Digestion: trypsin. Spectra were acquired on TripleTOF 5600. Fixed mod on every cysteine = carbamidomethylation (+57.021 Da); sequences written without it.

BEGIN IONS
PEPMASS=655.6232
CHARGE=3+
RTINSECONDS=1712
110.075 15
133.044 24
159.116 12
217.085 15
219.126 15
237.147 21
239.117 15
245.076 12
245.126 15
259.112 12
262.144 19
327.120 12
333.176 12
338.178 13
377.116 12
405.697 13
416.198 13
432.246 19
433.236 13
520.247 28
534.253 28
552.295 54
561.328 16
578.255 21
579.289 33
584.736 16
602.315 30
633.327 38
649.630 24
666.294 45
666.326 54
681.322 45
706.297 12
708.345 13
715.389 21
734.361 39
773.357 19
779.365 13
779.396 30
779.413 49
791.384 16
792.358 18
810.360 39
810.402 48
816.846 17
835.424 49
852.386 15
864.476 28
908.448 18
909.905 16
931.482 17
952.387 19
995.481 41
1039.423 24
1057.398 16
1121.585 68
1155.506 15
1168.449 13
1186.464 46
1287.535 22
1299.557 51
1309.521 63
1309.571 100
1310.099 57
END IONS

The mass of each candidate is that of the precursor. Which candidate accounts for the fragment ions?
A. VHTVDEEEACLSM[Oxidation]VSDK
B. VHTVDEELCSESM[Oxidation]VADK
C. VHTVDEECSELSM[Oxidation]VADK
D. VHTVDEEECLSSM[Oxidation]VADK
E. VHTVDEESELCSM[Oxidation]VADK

VHTVDEECSELSM[Oxidation]VADK, listed as C.

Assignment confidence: confident, 99%
What each peak is: 262.144: y2 | 333.176: y3 | 432.246: y4 | 579.289: y5 | 779.396: y7 | 908.448: y8 | 995.481: y9 | 1155.506: y10 | 578.255: y10 2+ | 338.178: b3 | 219.126: b4 2+ | 681.322: b6 | 810.360: b7 | 1186.464: b10 | 1299.557: b11 | 816.846: b14 2+ | 602.315: y6-CH4SO | 792.358: b7-H2O | 952.387: b8-H2O | 1039.423: b9-H2O | 1168.449: b10-H2O | 584.736: b10-H2O 2+ | 649.630: precursor-H2O 3+ | 377.116: int ECS | 133.044: imm(C(cam))